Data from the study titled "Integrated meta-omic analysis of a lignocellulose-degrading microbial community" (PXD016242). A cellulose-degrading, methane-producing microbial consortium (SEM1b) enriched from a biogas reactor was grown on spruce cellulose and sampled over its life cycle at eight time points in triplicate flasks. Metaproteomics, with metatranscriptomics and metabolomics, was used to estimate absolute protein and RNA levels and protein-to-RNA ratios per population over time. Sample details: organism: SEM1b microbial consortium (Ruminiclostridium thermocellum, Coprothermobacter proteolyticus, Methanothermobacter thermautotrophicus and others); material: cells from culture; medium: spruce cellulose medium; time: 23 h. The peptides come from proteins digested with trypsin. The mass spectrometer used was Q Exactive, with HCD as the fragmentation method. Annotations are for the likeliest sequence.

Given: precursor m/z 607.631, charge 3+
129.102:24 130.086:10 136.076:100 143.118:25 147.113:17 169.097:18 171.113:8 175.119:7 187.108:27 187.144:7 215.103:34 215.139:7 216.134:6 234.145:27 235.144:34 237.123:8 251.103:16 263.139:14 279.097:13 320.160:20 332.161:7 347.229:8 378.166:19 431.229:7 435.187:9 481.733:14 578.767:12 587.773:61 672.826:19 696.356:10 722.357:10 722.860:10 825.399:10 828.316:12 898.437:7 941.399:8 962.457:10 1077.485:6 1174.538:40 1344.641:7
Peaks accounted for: 147.113 = y1 +K, 234.145 = y2 +S, 347.229 = y3 +I, 696.356 = y6 +GYE, 825.399 = y7 +E, 962.457 = y8 +H, 481.733 = y8++, 1077.485 = y9 +D, 1174.538 = y10 +P, 587.773 = y10++, 1344.641 = y12 +GL, 672.826 = y12++, 722.357 = y13++ +V, 215.103 = b2 +VN[Deamidated], 378.166 = b3 +Y, 129.102 = y1-H2O, 130.086 = y1-NH3, 216.134 = y2-H2O, 578.767 = y10-H2O++, 187.108 = a2, 143.118 = int. GL-CO, 171.113 = int. GL, 235.144 = int. YV-CO, 251.103 = int. N[Deamidated]Y-CO, 263.139 = int. YV, 279.097 = int. N[Deamidated]Y, 320.160 = int. YVG, 435.187 = int. N[Deamidated]YVG, 136.076 = Imm-Y, 722.860 = y13++ 13C
Possible sequences:
* VN[Deamidated]YVGLPDHEGYEISK | 98%
Intensity explained: 88%
Cleavages seen: 11 of 15
Taxon: Acetivibrio thermocellus
Measured neutral mass: 1819.871 Da
Order taken from the database: V1-N2, G5-L6, G11-E13